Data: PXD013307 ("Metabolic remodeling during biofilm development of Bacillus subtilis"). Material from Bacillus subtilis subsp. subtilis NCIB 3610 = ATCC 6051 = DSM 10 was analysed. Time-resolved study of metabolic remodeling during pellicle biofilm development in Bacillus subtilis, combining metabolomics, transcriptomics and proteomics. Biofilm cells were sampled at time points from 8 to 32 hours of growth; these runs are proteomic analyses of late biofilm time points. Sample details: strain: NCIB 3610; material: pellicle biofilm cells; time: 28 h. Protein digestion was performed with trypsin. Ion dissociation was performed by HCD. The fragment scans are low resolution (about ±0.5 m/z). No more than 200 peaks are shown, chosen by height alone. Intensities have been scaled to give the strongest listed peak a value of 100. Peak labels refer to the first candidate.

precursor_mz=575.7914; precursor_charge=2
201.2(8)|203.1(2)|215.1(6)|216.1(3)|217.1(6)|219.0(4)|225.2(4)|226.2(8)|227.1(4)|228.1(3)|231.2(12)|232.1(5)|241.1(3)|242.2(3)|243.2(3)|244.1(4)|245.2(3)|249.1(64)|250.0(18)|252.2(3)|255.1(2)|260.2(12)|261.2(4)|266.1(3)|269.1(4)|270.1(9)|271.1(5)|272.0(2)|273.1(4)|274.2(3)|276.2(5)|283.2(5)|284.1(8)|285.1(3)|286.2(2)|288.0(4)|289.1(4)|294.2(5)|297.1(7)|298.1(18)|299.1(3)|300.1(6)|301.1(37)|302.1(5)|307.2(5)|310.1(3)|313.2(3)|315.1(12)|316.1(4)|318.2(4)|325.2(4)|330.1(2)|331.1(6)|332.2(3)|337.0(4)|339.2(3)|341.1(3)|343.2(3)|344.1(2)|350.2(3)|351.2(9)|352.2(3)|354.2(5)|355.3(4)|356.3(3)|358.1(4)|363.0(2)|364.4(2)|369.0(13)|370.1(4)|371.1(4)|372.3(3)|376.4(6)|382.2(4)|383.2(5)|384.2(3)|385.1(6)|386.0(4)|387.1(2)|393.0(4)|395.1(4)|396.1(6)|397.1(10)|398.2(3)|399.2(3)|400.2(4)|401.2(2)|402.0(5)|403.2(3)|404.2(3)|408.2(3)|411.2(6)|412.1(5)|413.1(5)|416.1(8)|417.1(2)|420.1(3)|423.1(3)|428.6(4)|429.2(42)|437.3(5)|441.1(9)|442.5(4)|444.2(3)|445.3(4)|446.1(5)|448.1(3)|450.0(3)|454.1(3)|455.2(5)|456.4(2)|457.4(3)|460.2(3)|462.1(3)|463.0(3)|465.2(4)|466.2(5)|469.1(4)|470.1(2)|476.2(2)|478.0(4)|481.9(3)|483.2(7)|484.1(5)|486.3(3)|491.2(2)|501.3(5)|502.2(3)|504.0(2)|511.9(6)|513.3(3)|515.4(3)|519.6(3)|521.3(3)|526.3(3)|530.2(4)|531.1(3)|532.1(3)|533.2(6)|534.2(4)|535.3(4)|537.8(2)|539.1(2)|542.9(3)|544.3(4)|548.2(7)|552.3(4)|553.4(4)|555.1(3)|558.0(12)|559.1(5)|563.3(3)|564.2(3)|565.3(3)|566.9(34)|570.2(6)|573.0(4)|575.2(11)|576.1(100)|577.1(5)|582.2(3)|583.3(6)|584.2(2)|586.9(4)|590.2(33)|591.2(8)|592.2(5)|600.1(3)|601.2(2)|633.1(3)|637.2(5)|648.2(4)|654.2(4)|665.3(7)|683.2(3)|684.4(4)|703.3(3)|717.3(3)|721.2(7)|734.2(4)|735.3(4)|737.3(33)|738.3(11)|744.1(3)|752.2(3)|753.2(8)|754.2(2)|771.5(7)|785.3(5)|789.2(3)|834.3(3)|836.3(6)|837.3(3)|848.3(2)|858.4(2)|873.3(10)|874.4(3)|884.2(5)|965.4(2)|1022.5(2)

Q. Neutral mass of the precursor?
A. M = (m/z − 1.00728) × 2 = 1149.568 Da.

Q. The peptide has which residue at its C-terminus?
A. Lysine, K.

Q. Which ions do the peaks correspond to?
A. 260.2 is y2; 446.1 is y4; 533.2 is y5; 590.2 is y6; 737.3 is y7; 836.3 is y8; 483.2 is y9++; 511.9 is y10++; 315.1 is b3; 429.2 is y4-NH3; 297.1 is b3-H2O; 298.1 is b3-NH3; 396.1 is b4-H2O; 397.1 is b4-NH3; 873.3 is b9-H2O; 566.9 is parent-H2O++; 398.2 is b4-NH3 M+1; 591.2 is y6 M+1; 738.3 is y7 M+1; 837.3 is y8 M+1

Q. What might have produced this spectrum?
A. QGEVFGSGEIK - 99%

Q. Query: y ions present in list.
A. y2, y4, y5, y6, y7, y8, y9 and y10.

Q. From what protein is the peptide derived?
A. Uncharacterized ABC transporter ATP-binding protein YlmA (ylmA, O31723), residues 218 to 228.

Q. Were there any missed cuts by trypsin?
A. It has none.